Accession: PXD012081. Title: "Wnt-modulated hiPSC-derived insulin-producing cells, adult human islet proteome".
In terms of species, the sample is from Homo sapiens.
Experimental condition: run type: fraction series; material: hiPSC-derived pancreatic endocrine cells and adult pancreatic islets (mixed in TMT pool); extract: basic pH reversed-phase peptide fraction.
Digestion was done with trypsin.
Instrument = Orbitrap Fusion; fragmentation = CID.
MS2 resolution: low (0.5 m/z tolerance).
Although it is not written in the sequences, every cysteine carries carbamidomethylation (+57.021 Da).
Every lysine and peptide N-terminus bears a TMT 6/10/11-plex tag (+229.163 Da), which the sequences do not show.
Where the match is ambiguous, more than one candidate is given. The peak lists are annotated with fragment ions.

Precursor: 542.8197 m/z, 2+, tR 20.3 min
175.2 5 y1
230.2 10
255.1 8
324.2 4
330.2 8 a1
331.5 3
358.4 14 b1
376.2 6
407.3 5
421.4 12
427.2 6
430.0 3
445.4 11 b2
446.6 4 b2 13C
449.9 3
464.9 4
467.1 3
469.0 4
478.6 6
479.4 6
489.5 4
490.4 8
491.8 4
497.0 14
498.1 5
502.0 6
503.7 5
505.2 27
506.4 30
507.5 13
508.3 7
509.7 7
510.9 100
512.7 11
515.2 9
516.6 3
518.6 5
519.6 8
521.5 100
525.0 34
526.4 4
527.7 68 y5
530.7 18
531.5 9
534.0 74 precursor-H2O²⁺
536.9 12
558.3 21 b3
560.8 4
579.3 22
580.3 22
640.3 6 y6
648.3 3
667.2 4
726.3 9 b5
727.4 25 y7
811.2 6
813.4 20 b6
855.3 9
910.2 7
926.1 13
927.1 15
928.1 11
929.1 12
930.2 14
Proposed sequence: QSLPASPR [0.99]
Modifications: only the fixed ones
Elemental formula: C44[13C]4H82N13[15N]O14
Calculated mass: 1083.6239 Da
Error: +0.8 ppm
Explained intensity: 28%
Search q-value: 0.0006
Protein's organism: Homo sapiens
Stretches of unproven order: P4-A5